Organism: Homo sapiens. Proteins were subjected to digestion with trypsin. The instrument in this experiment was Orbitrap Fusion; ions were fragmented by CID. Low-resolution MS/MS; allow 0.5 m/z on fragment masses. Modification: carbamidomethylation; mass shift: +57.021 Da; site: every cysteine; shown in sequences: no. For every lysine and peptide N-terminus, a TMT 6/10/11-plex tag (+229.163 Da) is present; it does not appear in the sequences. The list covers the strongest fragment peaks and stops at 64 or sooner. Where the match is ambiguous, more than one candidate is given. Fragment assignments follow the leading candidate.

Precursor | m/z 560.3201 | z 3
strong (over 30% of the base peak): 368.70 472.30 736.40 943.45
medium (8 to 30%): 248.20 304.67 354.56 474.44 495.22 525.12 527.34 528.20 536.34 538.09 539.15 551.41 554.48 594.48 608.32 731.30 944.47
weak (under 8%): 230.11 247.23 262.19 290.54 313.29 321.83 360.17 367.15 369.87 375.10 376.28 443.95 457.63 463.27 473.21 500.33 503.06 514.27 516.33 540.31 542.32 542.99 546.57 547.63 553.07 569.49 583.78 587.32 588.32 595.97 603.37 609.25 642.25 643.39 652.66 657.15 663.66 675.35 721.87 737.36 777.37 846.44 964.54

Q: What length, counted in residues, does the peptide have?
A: It contains 13 residues.

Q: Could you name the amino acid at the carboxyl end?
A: R, arginine.

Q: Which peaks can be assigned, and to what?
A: [(262.19, "y2 +SR"), (375.10, "y3 +I"), (587.32, "y5 +LV"), (731.30, "y7 +GS"), (846.44, "y8 +D"), (943.45, "y9 +P"), (472.30, "y9(2+)"), (536.34, "y10(2+) +Q"), (367.15, "b1 +H"), (495.22, "b2 +Q"), (248.20, "b2(2+)"), (608.32, "b3 +L"), (304.67, "b3(2+)"), (736.40, "b4 +Q"), (368.70, "b4(2+)"), (603.37, "b9(2+)"), (527.34, "y10-18(2+)"), (594.48, "b9-18(2+)"), (474.44, "y4 or b6(2+)"), (554.48, "parent-18(3+)"), (609.25, "b3 isotope"), (737.36, "b4 isotope"), (944.47, "y9 isotope")]

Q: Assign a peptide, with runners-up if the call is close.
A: HQLQPDGSLVISR
Confidence in the match: 99%

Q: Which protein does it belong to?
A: Papilin (PAPLN, O95428), residues 1089 to 1101.